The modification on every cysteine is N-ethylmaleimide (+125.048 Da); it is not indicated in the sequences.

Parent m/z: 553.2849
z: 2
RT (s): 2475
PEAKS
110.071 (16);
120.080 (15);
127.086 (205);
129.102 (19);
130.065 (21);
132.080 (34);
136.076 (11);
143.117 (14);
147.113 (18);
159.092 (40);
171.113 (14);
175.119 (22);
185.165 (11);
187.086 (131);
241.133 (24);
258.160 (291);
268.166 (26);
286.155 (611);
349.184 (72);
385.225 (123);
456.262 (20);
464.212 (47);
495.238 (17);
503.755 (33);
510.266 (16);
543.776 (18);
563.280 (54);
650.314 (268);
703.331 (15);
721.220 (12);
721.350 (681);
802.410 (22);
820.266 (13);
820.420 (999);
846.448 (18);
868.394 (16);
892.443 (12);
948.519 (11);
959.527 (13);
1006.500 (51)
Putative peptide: VWVASVDSSR
Estimated confidence: 0.99
Other possibilities: n/a
Modified residues: none
Chemical formula: C48H76N14O16
Theoretical neutral mass: 1104.5564 Da
Precursor error: -1.0 ppm
Intensity explained: 83%
Backbone bonds with an ion: 8 of 9
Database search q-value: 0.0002
Neutral mass: 1104.555 Da
Peak identities: [(820.420, "y8"), (721.350, "y7"), (286.155, "b2"), (258.160, "a2"), (650.314, "y6"), (385.225, "b3"), (349.184, "y3"), (563.280, "y5"), (1006.500, "y9"), (464.212, "y4"), (159.092, "W immonium"), (503.755, "y9++"), (802.410, "y8-H2O"), (175.119, "y1"), (456.262, "b4"), (495.238, "y9-NH3++"), (143.117, "int(VA-CO)"), (171.113, "int(VA)")]

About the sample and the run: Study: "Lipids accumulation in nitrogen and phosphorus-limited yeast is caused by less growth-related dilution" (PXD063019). The study's record names Yarrowia lipolytica and Rhodotorula toruloides. Sample details: strain: IFO0880; material: cells; method: label-free data-dependent acquisition, Orbitrap Fusion Lumos. Digest: trypsin. Fragmentation was carried out by HCD.